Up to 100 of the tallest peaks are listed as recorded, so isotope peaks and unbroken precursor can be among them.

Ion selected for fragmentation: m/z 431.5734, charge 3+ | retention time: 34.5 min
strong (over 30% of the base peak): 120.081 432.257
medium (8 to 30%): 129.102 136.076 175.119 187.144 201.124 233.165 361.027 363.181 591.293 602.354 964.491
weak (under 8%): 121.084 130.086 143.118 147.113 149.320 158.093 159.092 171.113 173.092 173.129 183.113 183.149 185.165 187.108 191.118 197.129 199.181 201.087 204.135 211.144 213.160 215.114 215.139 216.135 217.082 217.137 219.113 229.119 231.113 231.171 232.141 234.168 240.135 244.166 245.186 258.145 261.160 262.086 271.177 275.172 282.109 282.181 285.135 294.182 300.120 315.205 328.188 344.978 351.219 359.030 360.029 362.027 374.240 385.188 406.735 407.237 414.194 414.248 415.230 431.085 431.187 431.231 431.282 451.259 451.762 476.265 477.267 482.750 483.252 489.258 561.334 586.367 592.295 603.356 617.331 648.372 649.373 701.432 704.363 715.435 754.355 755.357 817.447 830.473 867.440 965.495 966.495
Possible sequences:
1) LSKPLYDLMGR (almost certain)
Molecular formula: C58H97N15O16S; Calculated mass: 1291.6958 Da; Mass error: +2.0 ppm; Cleavages seen: 9 of 10; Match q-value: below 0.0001
Peak labels: 136.076 -> imm Y | 158.093 -> y(1)-NH3 | 173.129 -> a(2) | 175.119 -> y(1) | 183.113 -> b(2)-H2O | 201.124 -> b(2) | 215.114 -> y(2)-NH3 | 232.141 -> y(2) | 363.181 -> y(3) | 476.265 -> y(4) | 477.267 -> y(4) isotope | 482.750 -> y(8)++ | 483.252 -> y(8)++ isotope | 591.293 -> y(5) | 592.295 -> y(5) isotope | 754.355 -> y(6) | 755.357 -> y(6) isotope | 817.447 -> b(7) | 867.440 -> y(7) | 964.491 -> y(8) | 965.495 -> y(8) isotope | 966.495 -> y(8) 2nd isotope

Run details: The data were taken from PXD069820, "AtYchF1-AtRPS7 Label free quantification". Source species: Arabidopsis thaliana. The sample: material: whole seedlings; time: 11 days old. The peptides come from proteins digested with trypsin. Fragmentation: HCD; instrument: Orbitrap Fusion Lumos.